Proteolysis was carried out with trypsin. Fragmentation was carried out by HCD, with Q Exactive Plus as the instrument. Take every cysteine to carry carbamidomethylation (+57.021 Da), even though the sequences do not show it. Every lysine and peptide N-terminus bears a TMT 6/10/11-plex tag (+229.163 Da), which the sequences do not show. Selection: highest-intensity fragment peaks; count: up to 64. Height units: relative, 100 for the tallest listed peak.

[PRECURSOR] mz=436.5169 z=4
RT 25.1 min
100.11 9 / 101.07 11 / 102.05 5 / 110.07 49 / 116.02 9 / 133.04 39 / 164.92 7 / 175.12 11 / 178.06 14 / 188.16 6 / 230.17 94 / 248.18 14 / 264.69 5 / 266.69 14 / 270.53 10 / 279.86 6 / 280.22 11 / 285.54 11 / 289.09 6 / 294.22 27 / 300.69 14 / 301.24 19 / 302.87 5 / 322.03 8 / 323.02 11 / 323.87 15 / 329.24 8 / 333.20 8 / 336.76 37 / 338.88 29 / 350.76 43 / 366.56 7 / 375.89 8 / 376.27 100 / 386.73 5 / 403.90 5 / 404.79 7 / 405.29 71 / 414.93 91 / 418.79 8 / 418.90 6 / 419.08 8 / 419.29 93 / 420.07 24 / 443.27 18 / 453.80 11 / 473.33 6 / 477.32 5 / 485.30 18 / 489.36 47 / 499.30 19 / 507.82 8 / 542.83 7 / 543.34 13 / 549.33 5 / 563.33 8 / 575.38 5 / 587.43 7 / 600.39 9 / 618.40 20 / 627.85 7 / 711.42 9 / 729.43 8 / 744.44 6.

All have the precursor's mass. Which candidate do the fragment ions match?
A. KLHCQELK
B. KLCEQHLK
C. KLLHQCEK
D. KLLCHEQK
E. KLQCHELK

A, namely KLHCQELK. Matched fragment ions of the b and y series: 14 for A, 7 for B, 4 for C, 4 for D and 10 for E.

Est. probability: 99%
Peak identities: 376.27 [y1], 230.17 [cleaved tag], 419.29 [b3(2+)], 110.07 [imm. H], 489.36 [y2], 350.76 [b2(2+)], 133.04 [imm. C(cam)], 294.22 [b1(2+)], 618.40 [y3], 499.30 [b4(2+)], 101.07 [imm. Q], 600.39 [y3-18], 375.89 [b5(3+)], 729.43 [y4-17], 563.33 [b5(2+)], 333.20 [b4(3+)], 587.43 [b1], 627.85 [b6(2+)], 279.86 [b3(3+)], 418.90 [b6(3+)], 102.05 [imm. E]